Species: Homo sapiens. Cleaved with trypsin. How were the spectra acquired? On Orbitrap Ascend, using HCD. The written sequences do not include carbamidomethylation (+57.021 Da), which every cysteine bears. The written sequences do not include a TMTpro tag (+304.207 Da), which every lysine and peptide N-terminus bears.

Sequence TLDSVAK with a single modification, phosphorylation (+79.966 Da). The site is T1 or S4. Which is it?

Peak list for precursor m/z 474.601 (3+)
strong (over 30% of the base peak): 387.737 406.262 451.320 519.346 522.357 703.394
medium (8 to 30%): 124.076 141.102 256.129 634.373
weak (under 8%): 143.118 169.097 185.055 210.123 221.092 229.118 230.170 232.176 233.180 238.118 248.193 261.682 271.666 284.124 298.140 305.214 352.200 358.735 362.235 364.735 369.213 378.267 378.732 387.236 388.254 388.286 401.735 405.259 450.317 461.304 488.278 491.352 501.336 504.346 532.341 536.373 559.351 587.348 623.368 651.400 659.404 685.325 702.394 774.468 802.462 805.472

The site is S4: TLDS[+79.9663]VAK. Supporting ion data: b1 at 406.262, b2 at 519.346 and b3 at 634.373. Fit: S4, not T1.

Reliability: 0.99
Labelled peaks: 229.118 int(LD); 261.682 y2^2+; 305.214 cleaved tag; 378.267 a1; 406.262 b1; 451.320 y1; 491.352 a2; 501.336 b2-H2O; 504.346 y2-H2O; 519.346 b2; 522.357 y2; 634.373 b3; 703.394 b4-H3PO4; 802.462 b5-H3PO4; 805.472 y5-H3PO4